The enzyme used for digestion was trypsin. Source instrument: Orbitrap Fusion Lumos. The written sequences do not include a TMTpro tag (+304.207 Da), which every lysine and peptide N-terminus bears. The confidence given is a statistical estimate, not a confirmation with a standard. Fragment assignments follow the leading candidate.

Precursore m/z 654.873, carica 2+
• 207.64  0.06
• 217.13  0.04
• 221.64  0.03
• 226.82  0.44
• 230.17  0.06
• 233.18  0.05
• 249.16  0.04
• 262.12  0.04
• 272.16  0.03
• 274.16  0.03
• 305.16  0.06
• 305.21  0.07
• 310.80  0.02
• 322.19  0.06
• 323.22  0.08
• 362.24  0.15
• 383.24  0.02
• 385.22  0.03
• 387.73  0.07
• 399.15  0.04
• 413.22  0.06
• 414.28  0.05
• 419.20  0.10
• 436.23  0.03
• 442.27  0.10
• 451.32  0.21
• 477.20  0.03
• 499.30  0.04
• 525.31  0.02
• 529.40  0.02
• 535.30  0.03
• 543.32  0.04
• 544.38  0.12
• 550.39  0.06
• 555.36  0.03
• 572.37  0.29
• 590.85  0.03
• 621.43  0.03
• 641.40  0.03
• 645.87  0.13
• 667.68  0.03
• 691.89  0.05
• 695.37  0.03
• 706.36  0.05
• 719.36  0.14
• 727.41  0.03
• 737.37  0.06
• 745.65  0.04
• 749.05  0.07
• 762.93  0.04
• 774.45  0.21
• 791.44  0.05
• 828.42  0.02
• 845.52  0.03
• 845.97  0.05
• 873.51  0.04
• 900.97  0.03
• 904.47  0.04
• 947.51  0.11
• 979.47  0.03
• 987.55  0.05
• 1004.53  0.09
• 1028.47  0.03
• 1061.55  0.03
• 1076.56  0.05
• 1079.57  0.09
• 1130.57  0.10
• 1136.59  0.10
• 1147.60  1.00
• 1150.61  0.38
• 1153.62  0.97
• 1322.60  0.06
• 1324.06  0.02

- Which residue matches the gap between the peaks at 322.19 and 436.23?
  Gap 114.04: asparagine (N), residue mass 114.04.

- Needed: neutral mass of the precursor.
  1307.731 Da; that is (m/z − 1.00728) times 2.

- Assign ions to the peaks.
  [(305.16, "y2-NH3"), (305.21, "whole tag"), (322.19, "y2"), (362.24, "b1"), (413.22, "internal-PLW[Oxidation]"), (419.20, "y3-NH3"), (436.23, "y3"), (535.30, "y4"), (544.38, "a3"), (572.37, "b3"), (645.87, "prec-H2O++"), (737.37, "y5"), (774.45, "b4"), (845.52, "a5"), (873.51, "b5"), (947.51, "y7"), (987.55, "b6")]

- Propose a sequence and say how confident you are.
  GPLW[Oxidation]VNFR, strong, 90%

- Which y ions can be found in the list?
  y2, y3, y4, y5 and y7.

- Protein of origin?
  Molybdopterin oxidoreductase (Bd1609, Q6MML8), residues 145 to 152.